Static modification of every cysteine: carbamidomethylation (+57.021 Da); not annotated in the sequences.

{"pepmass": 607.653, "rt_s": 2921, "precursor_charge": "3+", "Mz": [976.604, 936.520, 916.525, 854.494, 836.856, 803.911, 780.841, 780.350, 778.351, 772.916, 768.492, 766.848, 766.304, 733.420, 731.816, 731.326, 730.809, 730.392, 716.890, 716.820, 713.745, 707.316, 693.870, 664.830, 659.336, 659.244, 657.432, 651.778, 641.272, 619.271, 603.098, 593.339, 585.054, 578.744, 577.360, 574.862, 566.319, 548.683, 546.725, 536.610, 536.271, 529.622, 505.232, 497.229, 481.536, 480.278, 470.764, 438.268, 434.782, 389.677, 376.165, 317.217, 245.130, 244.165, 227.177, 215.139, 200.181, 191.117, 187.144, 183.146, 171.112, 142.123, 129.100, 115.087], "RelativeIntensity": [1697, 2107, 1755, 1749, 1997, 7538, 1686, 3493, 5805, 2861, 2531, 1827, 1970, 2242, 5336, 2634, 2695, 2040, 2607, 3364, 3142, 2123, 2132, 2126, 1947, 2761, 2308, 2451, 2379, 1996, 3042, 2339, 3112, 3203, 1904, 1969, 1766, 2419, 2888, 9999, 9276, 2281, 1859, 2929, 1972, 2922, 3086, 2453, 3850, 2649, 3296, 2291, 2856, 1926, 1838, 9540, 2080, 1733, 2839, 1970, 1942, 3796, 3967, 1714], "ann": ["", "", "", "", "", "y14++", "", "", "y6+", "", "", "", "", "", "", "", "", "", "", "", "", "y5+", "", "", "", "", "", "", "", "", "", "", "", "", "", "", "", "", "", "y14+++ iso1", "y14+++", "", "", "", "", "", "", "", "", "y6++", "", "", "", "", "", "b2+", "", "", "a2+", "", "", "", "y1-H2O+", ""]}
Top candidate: LTPFMLGALVAMYEHK
Est. probability: 60%
Measured neutral mass: 1819.937 Da

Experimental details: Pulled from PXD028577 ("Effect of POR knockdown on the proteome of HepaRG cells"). Sample from Homo sapiens. Sample conditions: strain: HepaRG; material: differentiated HepaRG cells. The digest was prepared with trypsin. What were the spectra measured on? 6550 iFunnel Q-TOF LC/MS.